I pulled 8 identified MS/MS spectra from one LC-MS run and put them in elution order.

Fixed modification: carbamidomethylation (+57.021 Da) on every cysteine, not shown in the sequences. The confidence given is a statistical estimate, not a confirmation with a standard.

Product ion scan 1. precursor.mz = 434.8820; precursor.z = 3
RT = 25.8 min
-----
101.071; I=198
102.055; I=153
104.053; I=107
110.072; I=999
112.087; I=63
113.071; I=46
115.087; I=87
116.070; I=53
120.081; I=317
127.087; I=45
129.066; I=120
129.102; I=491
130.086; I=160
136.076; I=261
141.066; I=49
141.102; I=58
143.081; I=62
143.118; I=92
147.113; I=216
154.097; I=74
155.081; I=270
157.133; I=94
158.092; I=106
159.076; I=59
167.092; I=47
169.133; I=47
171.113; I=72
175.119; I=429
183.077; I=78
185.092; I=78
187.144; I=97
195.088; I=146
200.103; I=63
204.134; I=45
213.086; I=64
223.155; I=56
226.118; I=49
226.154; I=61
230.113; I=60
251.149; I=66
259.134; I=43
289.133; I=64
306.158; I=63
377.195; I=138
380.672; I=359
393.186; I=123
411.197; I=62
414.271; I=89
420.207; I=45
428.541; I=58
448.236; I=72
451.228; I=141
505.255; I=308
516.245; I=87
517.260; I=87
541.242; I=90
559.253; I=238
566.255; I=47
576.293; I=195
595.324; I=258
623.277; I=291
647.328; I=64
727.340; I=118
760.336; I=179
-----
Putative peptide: KPDMSPAAGAAMR (confident, 99%)
Molecular formula: C53H91N17O17S2
Monoisotopic mass: 1301.6220 Da
Precursor error: +1.6 ppm
From protein: Uncharacterized protein (PANT1444_LOCUS14289, A0A7S0EXA9)
Stretches of unproven order: K1-P2, D3-S5
Fragment assignments: 104.05 -> imm. M; 112.09 -> imm. R-NH3; 158.09 -> y1-NH3; 175.12 -> y1; 200.10 -> internal-AAG; 226.15 -> b2; 289.13 -> y2-NH3; 306.16 -> y2; 377.20 -> y3; 448.24 -> y4; 505.26 -> y5; 541.24 -> b5-H2O; 559.25 -> b5; 576.29 -> y6; 647.33 -> y7; 727.34 -> b7

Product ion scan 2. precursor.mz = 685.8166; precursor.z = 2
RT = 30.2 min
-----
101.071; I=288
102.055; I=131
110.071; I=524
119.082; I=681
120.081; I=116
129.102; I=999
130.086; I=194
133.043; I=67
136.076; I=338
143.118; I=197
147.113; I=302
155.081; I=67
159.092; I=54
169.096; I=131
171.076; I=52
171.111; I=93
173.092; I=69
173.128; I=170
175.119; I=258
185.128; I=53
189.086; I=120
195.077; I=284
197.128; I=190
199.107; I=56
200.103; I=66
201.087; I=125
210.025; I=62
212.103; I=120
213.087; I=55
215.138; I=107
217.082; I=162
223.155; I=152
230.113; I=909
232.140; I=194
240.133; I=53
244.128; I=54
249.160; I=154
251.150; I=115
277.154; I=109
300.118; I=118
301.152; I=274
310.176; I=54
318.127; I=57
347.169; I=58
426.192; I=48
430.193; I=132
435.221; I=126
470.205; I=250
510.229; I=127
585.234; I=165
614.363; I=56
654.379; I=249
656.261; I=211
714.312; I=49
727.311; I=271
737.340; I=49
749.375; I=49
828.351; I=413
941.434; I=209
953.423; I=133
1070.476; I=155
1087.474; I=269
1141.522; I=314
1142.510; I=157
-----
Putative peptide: TQAEITAADCYK (confident, 99%)
Molecular formula: C57H91N15O22S
Monoisotopic mass: 1369.6184 Da
Precursor error: +0.2 ppm
From protein: Malic enzyme (PANT1444_LOCUS12195, A0A7S0HS31)
Stretches of unproven order: T1-Q2
Fragment assignments: 101.07 -> imm. Q; 102.06 -> imm. E; 129.10 -> y1-H2O; 130.09 -> y1-NH3; 133.04 -> imm. C(cam); 136.08 -> imm. Y; 147.11 -> y1; 212.10 -> b2-H2O; 213.09 -> b2-NH3; 230.11 -> b2; 244.13 -> internal-TAA; 301.15 -> b3; 310.18 -> y2; 430.19 -> b4; 470.21 -> y3; 585.23 -> y4; 656.26 -> y5; 727.31 -> y6; 828.35 -> y7; 941.43 -> y8; 1070.48 -> y9; 1141.52 -> y10

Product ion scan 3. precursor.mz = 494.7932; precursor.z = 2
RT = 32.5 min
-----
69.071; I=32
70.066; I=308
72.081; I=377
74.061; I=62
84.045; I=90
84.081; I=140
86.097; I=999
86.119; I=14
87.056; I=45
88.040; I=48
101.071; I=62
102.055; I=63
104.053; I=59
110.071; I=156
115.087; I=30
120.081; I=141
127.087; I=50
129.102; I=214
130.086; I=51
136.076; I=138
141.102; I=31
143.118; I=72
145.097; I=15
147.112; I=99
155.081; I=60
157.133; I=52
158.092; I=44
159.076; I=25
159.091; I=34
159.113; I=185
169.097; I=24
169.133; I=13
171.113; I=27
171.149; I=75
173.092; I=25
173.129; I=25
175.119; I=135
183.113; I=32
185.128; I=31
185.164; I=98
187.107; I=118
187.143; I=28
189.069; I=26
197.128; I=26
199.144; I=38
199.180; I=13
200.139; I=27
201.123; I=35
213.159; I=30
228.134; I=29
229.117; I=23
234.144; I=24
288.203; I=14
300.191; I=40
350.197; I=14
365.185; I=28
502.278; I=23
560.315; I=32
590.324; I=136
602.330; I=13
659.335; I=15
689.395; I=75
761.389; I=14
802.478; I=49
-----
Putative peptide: SVIVSSQLR (confident, 99%)
Molecular formula: C42H77N13O14
Monoisotopic mass: 987.5713 Da
Precursor error: +0.6 ppm
From protein: Phosphoglycerate mutase (2,3-diphosphoglycerate-dependent) (PANT1444_LOCUS18698, A0A7S0HZQ7)
Stretches of unproven order: S1-V2, S5-Q7
Fragment assignments: 72.08 -> imm. V; 84.05 -> imm. Q-NH3; 86.10 -> imm. L/I; 101.07 -> imm. Q; 158.09 -> y1-NH3; 159.11 -> a2; 169.10 -> b2-H2O; 175.12 -> y1; 185.16 -> internal-VI-CO; 187.11 -> b2; 213.16 -> internal-VI; 288.20 -> y2; 300.19 -> b3; 590.32 -> y5; 689.40 -> y6; 802.48 -> y7

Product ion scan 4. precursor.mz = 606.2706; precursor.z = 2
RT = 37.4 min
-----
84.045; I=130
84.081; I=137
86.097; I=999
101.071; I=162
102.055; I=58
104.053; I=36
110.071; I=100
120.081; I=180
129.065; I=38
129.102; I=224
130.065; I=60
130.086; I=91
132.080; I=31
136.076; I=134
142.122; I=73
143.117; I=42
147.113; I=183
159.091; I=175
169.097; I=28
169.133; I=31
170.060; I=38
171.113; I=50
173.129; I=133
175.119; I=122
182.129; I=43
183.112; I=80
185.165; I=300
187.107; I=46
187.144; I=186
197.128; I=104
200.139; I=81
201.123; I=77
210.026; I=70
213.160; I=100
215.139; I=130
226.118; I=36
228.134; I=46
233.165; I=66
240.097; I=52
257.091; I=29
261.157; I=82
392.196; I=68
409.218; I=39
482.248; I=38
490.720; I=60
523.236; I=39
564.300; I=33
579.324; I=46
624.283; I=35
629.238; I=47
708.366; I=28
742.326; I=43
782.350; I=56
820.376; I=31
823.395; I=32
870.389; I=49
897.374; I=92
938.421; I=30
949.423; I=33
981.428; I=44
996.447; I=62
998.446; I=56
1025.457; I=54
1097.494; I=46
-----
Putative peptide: WSDDEAVAYR (fairly confident, 90%)
Molecular formula: C53H74N14O19
Monoisotopic mass: 1210.5255 Da
Precursor error: +1.0 ppm
From protein: Eukaryotic translation initiation factor 2A (PANT1444_LOCUS16556, A0A7S0F6W5)
Stretches of unproven order: A6-V7, A8-Y9
Fragment assignments: 84.05 -> imm. E-H2O; 102.06 -> imm. E; 136.08 -> imm. Y; 159.09 -> imm. W; 175.12 -> y1; 392.20 -> y3-NH3; 409.22 -> y3; 579.32 -> y5; 708.37 -> y6; 823.40 -> y7; 938.42 -> y8; 1025.46 -> y9

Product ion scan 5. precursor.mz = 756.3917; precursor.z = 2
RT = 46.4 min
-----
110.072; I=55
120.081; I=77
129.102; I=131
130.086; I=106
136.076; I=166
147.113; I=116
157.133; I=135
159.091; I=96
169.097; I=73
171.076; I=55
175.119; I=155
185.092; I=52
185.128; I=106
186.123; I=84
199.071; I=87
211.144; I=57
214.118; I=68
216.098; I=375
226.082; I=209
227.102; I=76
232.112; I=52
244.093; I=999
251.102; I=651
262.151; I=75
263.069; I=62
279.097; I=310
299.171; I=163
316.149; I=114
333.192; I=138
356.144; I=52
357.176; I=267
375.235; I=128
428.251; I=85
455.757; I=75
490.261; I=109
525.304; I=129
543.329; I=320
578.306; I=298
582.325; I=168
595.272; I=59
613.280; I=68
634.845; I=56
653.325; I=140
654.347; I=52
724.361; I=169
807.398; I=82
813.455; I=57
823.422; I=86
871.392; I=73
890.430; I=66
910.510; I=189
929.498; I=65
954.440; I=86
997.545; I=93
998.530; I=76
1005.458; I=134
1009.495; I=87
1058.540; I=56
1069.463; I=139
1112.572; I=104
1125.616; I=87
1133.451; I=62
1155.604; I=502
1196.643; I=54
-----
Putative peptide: NEIPEEKEPLWK (confident, 99%)
Molecular formula: C69H106N16O22
Monoisotopic mass: 1510.7668 Da
Precursor error: +1.4 ppm
From protein: Plasma membrane ATPase (PANT1444_LOCUS19068, A0A7S0I0Q1)
Stretches of unproven order: N1-E2, P4-E8, P9-L10
Fragment assignments: 129.10 -> y1-H2O; 130.09 -> y1-NH3; 147.11 -> y1; 159.09 -> imm. W; 216.10 -> a2; 226.08 -> b2-H2O; 244.09 -> b2; 333.19 -> y2; 356.14 -> internal-PEE; 357.18 -> b3; 543.33 -> y4; 578.31 -> y9^2; 613.28 -> internal-PEEKE; 634.85 -> y10^2; 1155.60 -> y9

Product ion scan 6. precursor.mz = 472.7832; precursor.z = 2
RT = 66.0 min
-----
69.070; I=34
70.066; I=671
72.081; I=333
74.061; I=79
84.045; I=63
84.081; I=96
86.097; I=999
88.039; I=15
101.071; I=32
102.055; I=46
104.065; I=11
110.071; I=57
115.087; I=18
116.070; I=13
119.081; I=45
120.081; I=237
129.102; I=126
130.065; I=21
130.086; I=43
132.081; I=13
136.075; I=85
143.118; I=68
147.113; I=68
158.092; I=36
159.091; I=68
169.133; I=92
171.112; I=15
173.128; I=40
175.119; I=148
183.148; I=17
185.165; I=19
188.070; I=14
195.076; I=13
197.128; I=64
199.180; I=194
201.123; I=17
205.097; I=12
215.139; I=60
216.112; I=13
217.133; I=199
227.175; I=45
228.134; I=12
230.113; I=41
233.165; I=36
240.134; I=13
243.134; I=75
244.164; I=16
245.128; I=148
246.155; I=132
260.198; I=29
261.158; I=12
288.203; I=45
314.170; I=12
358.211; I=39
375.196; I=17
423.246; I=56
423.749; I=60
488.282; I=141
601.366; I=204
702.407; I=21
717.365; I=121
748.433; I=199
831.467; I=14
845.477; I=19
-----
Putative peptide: VPFLLEAR (confident, 99%)
Molecular formula: C45H73N11O11
Monoisotopic mass: 943.5491 Da
Precursor error: +2.9 ppm
From protein: DJ-1/PfpI domain-containing protein (PANT1444_LOCUS17454, A0A7S0NBL2)
Stretches of unproven order: none
Fragment assignments: 70.07 -> imm. P; 72.08 -> imm. V; 84.05 -> imm. E-H2O; 86.10 -> imm. L/I; 102.06 -> imm. E; 120.08 -> imm. F; 158.09 -> y1-NH3; 169.13 -> a2; 175.12 -> y1; 197.13 -> b2; 199.18 -> internal-LL-CO; 215.14 -> internal-LE-CO; 217.13 -> internal-PF-CO; 227.18 -> internal-LL; 233.17 -> internal-FL-CO; 243.13 -> internal-LE; 245.13 -> internal-PF; 246.16 -> y2; 261.16 -> internal-FL; 314.17 -> internal-LEA; 358.21 -> internal-PFL; 375.20 -> y3; 423.25 -> y7^2; 423.75 -> y7^2 isotope; 488.28 -> y4; 601.37 -> y5; 748.43 -> y6

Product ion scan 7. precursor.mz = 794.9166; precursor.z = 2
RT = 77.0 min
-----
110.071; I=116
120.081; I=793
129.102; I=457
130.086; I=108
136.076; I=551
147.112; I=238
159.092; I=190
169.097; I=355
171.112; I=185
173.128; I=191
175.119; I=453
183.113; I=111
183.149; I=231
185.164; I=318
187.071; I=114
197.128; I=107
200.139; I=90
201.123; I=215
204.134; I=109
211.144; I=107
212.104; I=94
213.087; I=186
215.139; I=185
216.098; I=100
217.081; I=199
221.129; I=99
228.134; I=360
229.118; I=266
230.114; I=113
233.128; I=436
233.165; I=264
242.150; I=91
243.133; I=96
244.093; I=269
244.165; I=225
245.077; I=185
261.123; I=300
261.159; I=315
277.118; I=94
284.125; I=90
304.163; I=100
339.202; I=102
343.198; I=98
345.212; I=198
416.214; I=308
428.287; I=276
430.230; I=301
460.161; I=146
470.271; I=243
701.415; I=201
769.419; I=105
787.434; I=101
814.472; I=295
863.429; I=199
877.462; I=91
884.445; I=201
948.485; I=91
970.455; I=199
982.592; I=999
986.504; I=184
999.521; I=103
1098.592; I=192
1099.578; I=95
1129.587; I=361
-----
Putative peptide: GGEDTFPALGLSVTPK (fairly confident, 90%)
Molecular formula: C71H113N17O24
Monoisotopic mass: 1587.8144 Da
Precursor error: +2.6 ppm
Stretches of unproven order: G1-E3, D4-F6, P7-L9, G10-V13
Fragment assignments: 120.08 -> imm. F; 129.10 -> y1-H2O; 130.09 -> y1-NH3; 147.11 -> y1; 216.10 -> a3; 242.15 -> internal-ALG; 244.09 -> b3; 244.17 -> y2; 339.20 -> internal-PALG; 345.21 -> y3; 701.42 -> y7; 982.59 -> y10

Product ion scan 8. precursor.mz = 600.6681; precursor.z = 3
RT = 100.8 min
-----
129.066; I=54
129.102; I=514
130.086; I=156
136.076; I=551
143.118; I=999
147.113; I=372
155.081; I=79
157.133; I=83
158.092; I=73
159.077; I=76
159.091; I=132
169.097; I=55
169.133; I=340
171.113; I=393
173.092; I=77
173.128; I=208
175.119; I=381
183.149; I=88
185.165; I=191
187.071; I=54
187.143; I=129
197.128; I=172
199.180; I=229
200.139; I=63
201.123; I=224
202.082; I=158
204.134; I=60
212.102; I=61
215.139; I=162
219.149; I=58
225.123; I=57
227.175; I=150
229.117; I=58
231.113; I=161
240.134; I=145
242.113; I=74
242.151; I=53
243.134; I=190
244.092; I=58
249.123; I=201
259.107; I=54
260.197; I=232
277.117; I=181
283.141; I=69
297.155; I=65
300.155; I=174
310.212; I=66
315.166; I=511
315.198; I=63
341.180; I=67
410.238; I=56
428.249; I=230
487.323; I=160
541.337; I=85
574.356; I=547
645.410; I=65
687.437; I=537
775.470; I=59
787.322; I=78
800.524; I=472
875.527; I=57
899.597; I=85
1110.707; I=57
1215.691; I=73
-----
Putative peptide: GIEFENGGPVLISNLIK (confident, 99%)
Molecular formula: C82H134N20O25
Monoisotopic mass: 1798.9829 Da
Precursor error: -0.2 ppm
From protein: Glycerol-3-phosphate dehydrogenase [NAD(+)] (PANT1444_LOCUS14173, A0A7S0EXZ6)
Stretches of unproven order: G1-I2, F4-P9
Fragment assignments: 129.10 -> y1-H2O; 130.09 -> y1-NH3; 143.12 -> a2; 147.11 -> y1; 171.11 -> b2; 187.14 -> y3^2; 212.10 -> internal-GGP; 260.20 -> y2; 297.16 -> internal-ISN-H2O; 300.16 -> b3; 310.21 -> internal-PVL; 315.17 -> internal-ISN; 428.25 -> internal-LISN; 487.32 -> y4; 574.36 -> y5; 687.44 -> y6; 787.32 -> b8-NH3; 800.52 -> y7; 899.60 -> y8

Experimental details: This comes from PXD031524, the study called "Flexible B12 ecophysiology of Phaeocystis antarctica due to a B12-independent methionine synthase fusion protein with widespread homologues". This sample is of Phaeocystis antarctica origin. The digestion used trypsin. For these measurements the instrument was Q Exactive.